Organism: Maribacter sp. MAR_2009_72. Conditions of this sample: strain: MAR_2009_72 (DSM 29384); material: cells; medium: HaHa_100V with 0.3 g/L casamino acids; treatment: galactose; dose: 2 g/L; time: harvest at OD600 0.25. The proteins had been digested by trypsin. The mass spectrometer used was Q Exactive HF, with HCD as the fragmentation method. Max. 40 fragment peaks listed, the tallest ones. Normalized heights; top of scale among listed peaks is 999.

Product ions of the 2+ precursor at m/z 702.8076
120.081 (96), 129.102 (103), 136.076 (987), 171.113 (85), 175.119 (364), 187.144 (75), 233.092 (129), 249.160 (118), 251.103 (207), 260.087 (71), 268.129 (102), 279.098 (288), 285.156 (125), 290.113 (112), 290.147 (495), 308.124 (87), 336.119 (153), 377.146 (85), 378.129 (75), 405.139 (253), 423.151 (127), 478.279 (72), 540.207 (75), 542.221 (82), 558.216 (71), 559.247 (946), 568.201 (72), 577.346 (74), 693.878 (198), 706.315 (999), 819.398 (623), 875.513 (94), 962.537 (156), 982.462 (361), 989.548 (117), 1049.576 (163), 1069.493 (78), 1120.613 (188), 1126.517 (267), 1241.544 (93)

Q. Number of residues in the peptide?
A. Its length is 12 residues.

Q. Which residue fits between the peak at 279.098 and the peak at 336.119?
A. Taking the difference yields 57.021, in agreement with glycine (G), residue mass 57.021.

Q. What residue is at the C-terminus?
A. Arginine (R)

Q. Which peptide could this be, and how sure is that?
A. YDGSYIFPGDDR 99%

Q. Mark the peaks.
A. y1 = 175.119, y2 = 290.147, y5 = 559.247, y6 = 706.315, y7 = 819.398, y8 = 982.462, y9 = 1069.493, y10 = 1126.517, y11 = 1241.544, b2 = 279.098, b3 = 336.119, b4 = 423.151, y5-NH3 = 542.221, b4-H2O = 405.139, b5-H2O = 568.201, a2 = 251.103, a3 = 308.124, int. DGS = 260.087, immonium F = 120.081, immonium Y = 136.076
Probably co-isolated: QGVASSGQIVFGVR/2 at m/z 702.89, with b3 = 285.156, y4 = 478.279, y5 = 577.346, y8 = 875.513, y9 = 962.537, y10 = 1049.576, y11 = 1120.613